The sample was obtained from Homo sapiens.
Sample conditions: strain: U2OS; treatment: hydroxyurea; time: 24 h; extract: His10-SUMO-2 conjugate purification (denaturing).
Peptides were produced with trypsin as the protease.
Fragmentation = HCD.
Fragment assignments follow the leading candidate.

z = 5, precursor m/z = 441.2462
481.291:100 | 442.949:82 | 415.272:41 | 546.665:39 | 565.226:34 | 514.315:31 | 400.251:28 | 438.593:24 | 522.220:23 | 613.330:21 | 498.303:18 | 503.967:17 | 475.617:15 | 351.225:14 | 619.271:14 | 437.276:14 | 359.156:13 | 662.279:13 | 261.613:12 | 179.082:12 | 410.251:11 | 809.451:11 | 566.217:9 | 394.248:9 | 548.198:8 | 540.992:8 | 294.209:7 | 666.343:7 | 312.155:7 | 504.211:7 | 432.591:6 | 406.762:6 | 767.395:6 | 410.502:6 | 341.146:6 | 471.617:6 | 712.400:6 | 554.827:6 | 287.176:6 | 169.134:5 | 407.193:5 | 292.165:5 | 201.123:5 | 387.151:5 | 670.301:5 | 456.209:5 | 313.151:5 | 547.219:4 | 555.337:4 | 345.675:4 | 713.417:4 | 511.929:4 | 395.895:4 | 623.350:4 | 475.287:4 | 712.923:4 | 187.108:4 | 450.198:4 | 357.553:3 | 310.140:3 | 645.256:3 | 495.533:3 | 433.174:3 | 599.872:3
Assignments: 481.29 (y11^3), 442.95 (y10^3), 415.27 (y6^2), 546.67 (y13^3), 565.23 (b4), 514.32 (y12^3), 498.30 (int DLRL), 359.16 (int KDD), 662.28 (b5), 179.08 (a1), 548.20 (b4-NH3), 294.21 (y4^2), 312.16 (int DPV), 406.76 (y6-NH3^2), 456.21 (int KDDP), 547.22 (b4-H2O), 555.34 (int IERR), 623.35 (y15^3), 712.92 (y11-NH3^2), 450.20 (b3), 645.26 (b5-NH3), 433.17 (b3-NH3)
Putative peptide: [Carbamyl]-YKDDPVDLRLDIERRKK
ID confidence: confident
Alternatives: none
Theoretical neutral mass: 2201.1917 Da | Backbone bonds with an ion: 8 of 16 | Protein match: Thyroid hormone receptor-associated protein 3 (THRAP3, Q9Y2W1) | Residues: 710-726 | Measured neutral mass: 2201.195 Da